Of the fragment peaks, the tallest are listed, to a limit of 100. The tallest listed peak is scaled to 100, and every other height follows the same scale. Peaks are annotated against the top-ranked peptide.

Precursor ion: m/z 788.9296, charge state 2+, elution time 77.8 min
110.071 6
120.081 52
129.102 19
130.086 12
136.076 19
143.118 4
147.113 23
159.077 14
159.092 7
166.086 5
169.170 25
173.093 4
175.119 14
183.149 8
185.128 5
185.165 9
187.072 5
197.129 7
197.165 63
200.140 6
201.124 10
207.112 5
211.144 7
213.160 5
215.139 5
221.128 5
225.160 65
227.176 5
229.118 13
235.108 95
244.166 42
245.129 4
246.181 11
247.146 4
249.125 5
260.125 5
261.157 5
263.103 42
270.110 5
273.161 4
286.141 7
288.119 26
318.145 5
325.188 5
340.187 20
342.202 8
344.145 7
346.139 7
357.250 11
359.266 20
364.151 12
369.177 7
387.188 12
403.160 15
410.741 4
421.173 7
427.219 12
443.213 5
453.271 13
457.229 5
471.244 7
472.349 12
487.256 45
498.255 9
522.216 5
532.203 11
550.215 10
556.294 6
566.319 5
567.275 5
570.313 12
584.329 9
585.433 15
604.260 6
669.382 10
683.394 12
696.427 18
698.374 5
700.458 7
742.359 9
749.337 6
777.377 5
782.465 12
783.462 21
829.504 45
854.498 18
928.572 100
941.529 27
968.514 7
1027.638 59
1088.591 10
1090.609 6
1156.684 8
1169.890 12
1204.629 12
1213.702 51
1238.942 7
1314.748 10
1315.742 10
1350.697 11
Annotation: y1 +K at 147.113, y2 +V at 246.181, y3 +L at 359.266, y4 +L at 472.349, y5 +L at 585.433, y6 +D at 700.458, y7 +E at 829.504, y8 +V at 928.572, y9 +V at 1027.638, y10 +E at 1156.684, y11 +G at 1213.702, y12 +T at 1314.748, b2 +DF at 263.103, b3 +T at 364.151, b4 +G at 421.173, b5 +E at 550.215, y1-H2O at 129.102, y1-NH3 at 130.086, b3-H2O at 346.139, b4-H2O at 403.160, b5-H2O at 532.203, a2 at 235.108, a5 at 522.216, int TG at 159.077, int LV-CO at 185.165, int GE at 187.072, int EV-CO at 201.124, int LV at 213.160, int FT-CO at 221.128, int LL at 227.176, int EV at 229.118, int FT at 249.125, int TGE-H2O at 270.110, int GEV at 286.141, int TGE at 288.119, int DLL at 342.202, int VED at 344.145, int TGEV at 387.188, int VVED at 443.213, int EVVE at 457.229, int EDLL at 471.244, F immonium at 120.081, y12 iso1 at 1315.742
Sequences that fit:
  DFTGEVVEDLLLVK (almost certain, 99%)
PTMs: none | Chemical formula: C72H117N15O24 | Monoisotopic mass: 1575.8396 Da | Error: +3.2 ppm | Explained intensity: 54% | Backbone bonds with an ion: 12 of 13 | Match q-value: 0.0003 | Neutral mass: 1575.845 Da

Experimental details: Protein cleavage by trypsin. The peptides were measured on Orbitrap Exploris 480.